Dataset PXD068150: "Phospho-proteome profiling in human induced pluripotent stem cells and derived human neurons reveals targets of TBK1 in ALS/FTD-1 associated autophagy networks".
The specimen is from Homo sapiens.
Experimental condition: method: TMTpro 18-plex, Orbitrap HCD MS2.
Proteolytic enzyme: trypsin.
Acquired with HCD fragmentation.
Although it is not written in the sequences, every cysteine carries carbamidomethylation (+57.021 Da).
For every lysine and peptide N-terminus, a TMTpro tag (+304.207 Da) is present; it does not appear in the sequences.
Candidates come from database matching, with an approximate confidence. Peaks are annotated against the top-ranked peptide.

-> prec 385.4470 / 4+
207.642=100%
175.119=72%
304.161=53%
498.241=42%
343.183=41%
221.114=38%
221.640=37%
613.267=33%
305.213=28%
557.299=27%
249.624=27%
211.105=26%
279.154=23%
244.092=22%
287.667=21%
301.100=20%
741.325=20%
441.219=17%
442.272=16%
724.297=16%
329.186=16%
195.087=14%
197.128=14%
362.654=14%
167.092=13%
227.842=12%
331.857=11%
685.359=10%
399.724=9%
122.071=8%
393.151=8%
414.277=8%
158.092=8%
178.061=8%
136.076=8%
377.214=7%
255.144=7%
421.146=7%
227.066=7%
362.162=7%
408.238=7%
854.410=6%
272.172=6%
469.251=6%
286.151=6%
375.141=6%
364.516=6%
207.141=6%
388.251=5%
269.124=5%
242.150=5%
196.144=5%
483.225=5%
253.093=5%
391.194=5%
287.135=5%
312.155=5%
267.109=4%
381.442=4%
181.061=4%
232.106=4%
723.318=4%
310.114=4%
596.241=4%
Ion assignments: y1 = 175.119 | y2 = 304.161 | y3 = 441.219 | y3^2 = 221.114 | y4 = 498.241 | y4^2 = 249.624 | y5 = 613.267 | y6 = 741.325 | y7 = 854.410 | b1 = 442.272 | b1^2 = 221.640 | b2 = 557.299 | b2^2 = 279.154 | b3 = 685.359 | b3^2 = 343.183 | b4^2 = 399.724 | y1-NH3 = 158.092 | y2-H2O = 286.151 | y2-NH3 = 287.135 | y5-NH3 = 596.241 | y6-H2O = 723.318 | y6-NH3 = 724.297 | y6-H2O^2 = 362.162 | y6-NH3^2 = 362.654 | y8-NH3^2 = 483.225 | a1 = 414.277 | GH-CO internal = 167.092 | GH internal = 195.087 | QL internal = 242.150 | N[Deamidated]Q internal = 244.092 | HE internal = 267.109 | DGH internal = 310.114 | tag ion = 305.213
Putative peptide: HN[Deamidated]QLQDGHER (prob. 99%)
Modifications: deamidation on N2
Precursor error: +2.0 ppm
Bond coverage: 9 of 9
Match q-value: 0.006
Organism: Homo sapiens
Residues the ladder does not order: none